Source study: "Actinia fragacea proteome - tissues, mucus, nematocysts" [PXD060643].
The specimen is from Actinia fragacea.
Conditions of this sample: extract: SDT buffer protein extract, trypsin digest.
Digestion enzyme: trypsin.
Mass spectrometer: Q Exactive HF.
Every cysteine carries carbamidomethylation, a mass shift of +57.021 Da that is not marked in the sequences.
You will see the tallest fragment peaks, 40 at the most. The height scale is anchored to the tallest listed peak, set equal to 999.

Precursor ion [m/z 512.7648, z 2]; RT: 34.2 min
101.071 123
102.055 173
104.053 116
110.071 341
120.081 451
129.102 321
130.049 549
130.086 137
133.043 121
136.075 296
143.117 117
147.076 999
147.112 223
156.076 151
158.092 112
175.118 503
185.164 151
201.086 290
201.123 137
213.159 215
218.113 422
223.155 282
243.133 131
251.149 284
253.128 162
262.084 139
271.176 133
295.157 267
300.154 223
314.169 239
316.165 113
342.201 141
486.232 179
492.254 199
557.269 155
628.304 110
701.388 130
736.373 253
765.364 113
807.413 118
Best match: HIPGSPFAAQ
Confidence: 0.99
Modifications: none; Mass error: +1.2 ppm; Backbone bonds with an ion: 6 of 9; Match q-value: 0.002; Neutral mass: 1023.515 Da; Cleavage: one end was not made by the enzyme
Peak identities:
ion	m/z
y1+	147.076
y2+	218.113
b2+	251.149
b5+	492.254
b6++	295.157
b7+	736.373
b8+	807.413
y1-NH3+	130.049
y2-NH3+	201.086
a2+	223.155
internal PFA	316.165
internal PGSPF	486.232
internal PGSPFA	557.269
immonium Q	101.071
immonium H	110.071
immonium F	120.081